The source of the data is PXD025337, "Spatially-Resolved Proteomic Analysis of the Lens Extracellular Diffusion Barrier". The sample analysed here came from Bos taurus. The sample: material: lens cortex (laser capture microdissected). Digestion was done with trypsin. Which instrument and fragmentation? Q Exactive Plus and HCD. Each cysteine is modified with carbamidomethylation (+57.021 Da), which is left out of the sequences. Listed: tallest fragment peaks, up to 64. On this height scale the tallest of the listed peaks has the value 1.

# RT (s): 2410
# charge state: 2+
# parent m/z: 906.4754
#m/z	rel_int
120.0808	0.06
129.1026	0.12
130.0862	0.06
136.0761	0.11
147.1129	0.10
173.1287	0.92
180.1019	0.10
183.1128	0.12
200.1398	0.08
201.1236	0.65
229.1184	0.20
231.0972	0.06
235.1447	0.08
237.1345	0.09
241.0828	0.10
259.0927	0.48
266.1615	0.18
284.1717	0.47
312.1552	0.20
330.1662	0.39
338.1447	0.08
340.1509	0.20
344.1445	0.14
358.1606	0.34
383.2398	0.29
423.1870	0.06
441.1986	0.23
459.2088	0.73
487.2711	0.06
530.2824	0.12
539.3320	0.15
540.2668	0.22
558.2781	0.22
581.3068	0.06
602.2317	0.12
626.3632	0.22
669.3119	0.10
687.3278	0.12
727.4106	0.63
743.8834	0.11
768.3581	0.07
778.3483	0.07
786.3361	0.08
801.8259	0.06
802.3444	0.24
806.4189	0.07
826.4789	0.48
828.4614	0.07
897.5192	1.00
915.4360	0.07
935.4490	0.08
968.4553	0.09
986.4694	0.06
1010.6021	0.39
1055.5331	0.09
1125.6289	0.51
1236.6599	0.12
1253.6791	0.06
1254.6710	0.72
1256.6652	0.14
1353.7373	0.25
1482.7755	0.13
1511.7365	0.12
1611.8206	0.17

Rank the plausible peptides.
TVEEVEN[Deamidated]IAVTSGVVHK
Confidence in the match: 99%

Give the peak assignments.
129.1026 y1-H2O
130.0862 y1-NH3
147.1129 y1
173.1287 a2
183.1128 b2-H2O
201.1236 b2
229.1184 VE internal
231.0972 EE-CO internal
237.1345 VH internal
241.0828 EE-H2O internal
259.0927 EE internal
266.1615 y2-H2O
284.1717 y2
312.1552 b3-H2O
330.1662 b3
340.1509 VEE-H2O internal
344.1445 VEN[Deamidated] internal
358.1606 VEE internal
383.2398 y3
441.1986 b4-H2O
459.2088 b4
530.2824 a5
539.3320 y5
540.2668 b5-H2O
558.2781 b5
626.3632 y6
669.3119 b6-H2O
727.4106 y7
802.3444 b7
806.4189 y15 2+
826.4789 y8
897.5192 y9
915.4360 b8
968.4553 b9-H2O
986.4694 b9
1010.6021 y10
1125.6289 y11
1236.6599 y12-H2O
1254.6710 y12
1353.7373 y13
1482.7755 y14
1511.7365 b15-NH3
1611.8206 y15

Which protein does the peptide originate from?
Gamma-synuclein (SNCG, Q9NZ50), residues 81 to 97.